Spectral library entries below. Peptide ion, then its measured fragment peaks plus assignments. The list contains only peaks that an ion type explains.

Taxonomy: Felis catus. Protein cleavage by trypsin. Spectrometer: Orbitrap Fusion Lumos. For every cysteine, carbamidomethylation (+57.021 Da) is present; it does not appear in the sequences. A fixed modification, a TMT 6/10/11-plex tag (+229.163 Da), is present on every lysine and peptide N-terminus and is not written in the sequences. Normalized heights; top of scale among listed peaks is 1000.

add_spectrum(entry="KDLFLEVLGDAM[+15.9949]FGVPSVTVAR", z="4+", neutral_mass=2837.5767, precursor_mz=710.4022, ions=[(102.055, 72, "immonium E"), (120.080, 1000, "immonium F"), (175.119, 85, "y1"), (230.170, 244, "tag ion"), (365.216, 108, "y7^2"), (481.809, 67, "b4^2"), (538.349, 126, "b5^2"), (602.870, 493, "b6^2"), (632.372, 79, "y6"), (652.405, 481, "b7^2"), (729.425, 833, "y7"), (737.457, 112, "b9^2"), (794.971, 647, "b10^2"), (830.489, 365, "b11^2"), (885.514, 154, "y9"), (904.006, 151, "b12^2"), (1032.585, 101, "y10"), (1204.740, 59, "b6")])
Chance of being right: 99%